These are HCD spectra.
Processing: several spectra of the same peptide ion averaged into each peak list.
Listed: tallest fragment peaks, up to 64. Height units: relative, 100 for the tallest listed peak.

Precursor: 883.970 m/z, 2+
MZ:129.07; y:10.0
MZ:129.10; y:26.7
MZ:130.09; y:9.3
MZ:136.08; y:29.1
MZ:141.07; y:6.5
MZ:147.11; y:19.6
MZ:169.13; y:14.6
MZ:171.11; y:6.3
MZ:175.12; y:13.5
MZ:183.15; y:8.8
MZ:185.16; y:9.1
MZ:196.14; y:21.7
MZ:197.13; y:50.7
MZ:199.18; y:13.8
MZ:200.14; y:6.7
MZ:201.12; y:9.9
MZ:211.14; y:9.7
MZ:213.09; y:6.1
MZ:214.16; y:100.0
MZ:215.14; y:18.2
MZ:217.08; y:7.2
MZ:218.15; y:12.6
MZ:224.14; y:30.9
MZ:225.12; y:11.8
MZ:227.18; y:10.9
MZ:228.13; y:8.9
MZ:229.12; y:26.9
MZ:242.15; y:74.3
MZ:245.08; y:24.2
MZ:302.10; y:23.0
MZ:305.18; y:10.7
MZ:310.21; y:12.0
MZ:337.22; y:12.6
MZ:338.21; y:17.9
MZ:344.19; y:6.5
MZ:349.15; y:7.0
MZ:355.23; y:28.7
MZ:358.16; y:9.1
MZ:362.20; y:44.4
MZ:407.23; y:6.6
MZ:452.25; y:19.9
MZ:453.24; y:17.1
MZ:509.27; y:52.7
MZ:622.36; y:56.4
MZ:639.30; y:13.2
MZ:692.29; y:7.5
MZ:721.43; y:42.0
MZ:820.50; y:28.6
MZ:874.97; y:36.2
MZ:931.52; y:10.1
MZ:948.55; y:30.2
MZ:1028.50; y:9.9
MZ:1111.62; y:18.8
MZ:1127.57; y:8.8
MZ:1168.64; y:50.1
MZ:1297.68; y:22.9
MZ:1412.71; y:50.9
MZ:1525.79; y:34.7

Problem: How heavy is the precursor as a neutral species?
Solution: 1765.925 Da, found by subtracting 1.00728 from the m/z and multiplying the difference by 2.

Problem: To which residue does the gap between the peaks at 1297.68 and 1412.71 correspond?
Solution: Observed difference: 115.03. Matching residue: aspartate (D). Residue mass: 115.03.

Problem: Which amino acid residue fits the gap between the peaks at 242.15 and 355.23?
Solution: Gap 113.08: leucine or isoleucine (L/I), residue mass 113.08.

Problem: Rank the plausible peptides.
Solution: QLIDEGYQVVLFGSAK (prob. 99%)

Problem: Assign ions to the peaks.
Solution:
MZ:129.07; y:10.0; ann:unknown
MZ:129.10; y:26.7; ann:y1-H2O
MZ:130.09; y:9.3; ann:y1-NH3
MZ:136.08; y:29.1; ann:immonium Y
MZ:141.07; y:6.5; ann:unknown
MZ:147.11; y:19.6; ann:y1
MZ:169.13; y:14.6; ann:unknown
MZ:171.11; y:6.3; ann:unknown
MZ:175.12; y:13.5; ann:unknown
MZ:183.15; y:8.8; ann:unknown
MZ:185.16; y:9.1; ann:unknown
MZ:196.14; y:21.7; ann:unknown
MZ:197.13; y:50.7; ann:unknown
MZ:199.18; y:13.8; ann:LI-CO internal
MZ:200.14; y:6.7; ann:y2-H2O
MZ:201.12; y:9.9; ann:y2-NH3
MZ:211.14; y:9.7; ann:unknown
MZ:213.09; y:6.1; ann:unknown
MZ:214.16; y:100.0; ann:a2
MZ:215.14; y:18.2; ann:unknown
MZ:217.08; y:7.2; ann:DE-CO internal
MZ:218.15; y:12.6; ann:y2
MZ:224.14; y:30.9; ann:b2-H2O
MZ:225.12; y:11.8; ann:b2-NH3
MZ:227.18; y:10.9; ann:LI internal
MZ:228.13; y:8.9; ann:QV internal
MZ:229.12; y:26.9; ann:ID internal
MZ:242.15; y:74.3; ann:b2
MZ:245.08; y:24.2; ann:DE internal
MZ:302.10; y:23.0; ann:DEG internal
MZ:305.18; y:10.7; ann:y3
MZ:310.21; y:12.0; ann:unknown
MZ:337.22; y:12.6; ann:b3-H2O
MZ:338.21; y:17.9; ann:b3-NH3
MZ:344.19; y:6.5; ann:y4-H2O
MZ:349.15; y:7.0; ann:GYQ internal
MZ:355.23; y:28.7; ann:b3
MZ:358.16; y:9.1; ann:IDE internal
MZ:362.20; y:44.4; ann:y4
MZ:407.23; y:6.6; ann:unknown
MZ:452.25; y:19.9; ann:b4-H2O
MZ:453.24; y:17.1; ann:b4-NH3
MZ:509.27; y:52.7; ann:y5
MZ:622.36; y:56.4; ann:y6
MZ:639.30; y:13.2; ann:b6-NH3
MZ:692.29; y:7.5; ann:unknown
MZ:721.43; y:42.0; ann:y7
MZ:820.50; y:28.6; ann:y8
MZ:874.97; y:36.2; ann:prec-H2O^2
MZ:931.52; y:10.1; ann:y9-NH3
MZ:948.55; y:30.2; ann:y9
MZ:1028.50; y:9.9; ann:b9-H2O
MZ:1111.62; y:18.8; ann:y10
MZ:1127.57; y:8.8; ann:b10-H2O
MZ:1168.64; y:50.1; ann:y11
MZ:1297.68; y:22.9; ann:y12
MZ:1412.71; y:50.9; ann:y13
MZ:1525.79; y:34.7; ann:y14